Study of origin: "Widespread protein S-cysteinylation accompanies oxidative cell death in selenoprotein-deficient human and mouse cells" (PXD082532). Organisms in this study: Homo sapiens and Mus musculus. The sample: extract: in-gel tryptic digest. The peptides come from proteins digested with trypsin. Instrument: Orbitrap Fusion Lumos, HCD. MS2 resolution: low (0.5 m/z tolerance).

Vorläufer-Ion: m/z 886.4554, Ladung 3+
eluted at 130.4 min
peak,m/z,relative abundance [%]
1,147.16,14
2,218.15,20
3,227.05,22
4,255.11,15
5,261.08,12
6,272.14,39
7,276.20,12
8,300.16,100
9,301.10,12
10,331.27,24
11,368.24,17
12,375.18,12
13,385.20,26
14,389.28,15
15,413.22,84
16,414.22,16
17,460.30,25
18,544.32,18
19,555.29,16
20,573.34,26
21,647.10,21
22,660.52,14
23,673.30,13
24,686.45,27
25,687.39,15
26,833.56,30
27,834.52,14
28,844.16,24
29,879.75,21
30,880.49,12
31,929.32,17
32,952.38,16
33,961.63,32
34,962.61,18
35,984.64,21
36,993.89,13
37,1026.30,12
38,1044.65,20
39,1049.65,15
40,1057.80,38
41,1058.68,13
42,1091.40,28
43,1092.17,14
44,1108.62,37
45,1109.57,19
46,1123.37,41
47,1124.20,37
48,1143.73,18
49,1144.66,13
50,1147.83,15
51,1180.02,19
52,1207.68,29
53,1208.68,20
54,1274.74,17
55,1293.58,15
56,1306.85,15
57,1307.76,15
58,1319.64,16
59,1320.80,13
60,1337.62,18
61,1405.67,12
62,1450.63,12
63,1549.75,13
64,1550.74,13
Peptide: C[Nethylmaleimide]ALMEQVAHQTIVM[Oxidation]QFILELAK
Confidence: 99%
Modifications: N-ethylmaleimide on C1 and oxidation on M14 | Precursor error: +0.6 ppm | Share of listed intensity explained: 65% | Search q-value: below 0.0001 | From protein: Hsp90 co-chaperone Cdc37 (CDC37, Q16543) | Residues: 203-224 | Taxon: Homo sapiens | Measured neutral mass: 2656.344 Da | Order taken from the database: C1-A2, H9-T11
What each peak is: b2 300.16; b3 413.22; y19(2+) 1123.37; a2 272.14; y18(2+) 1057.80; y9 1108.62; y8 961.63; y7 833.56; y10 1207.68; y6 686.45; y5 573.34; a3 385.20; y4 460.30; y14(2+) 844.16; y3 331.27; y15(2+) 879.75; y2 218.15; y10 M+1 1208.68; y9 M+1 1109.57; y20(2+) 1180.02; b11 1337.62; y8 M+1 962.61; b4 544.32; y16(2+) 929.32; b3 M+1 414.22; b11-18 1319.64; y6 M+1 687.39; b11-18(2+) 660.52; y1 147.16; y7 M+1 834.52; b5 673.30; b13 M+1 1550.74; b13 1549.75; parent-18(3+) 880.49; b12 1450.63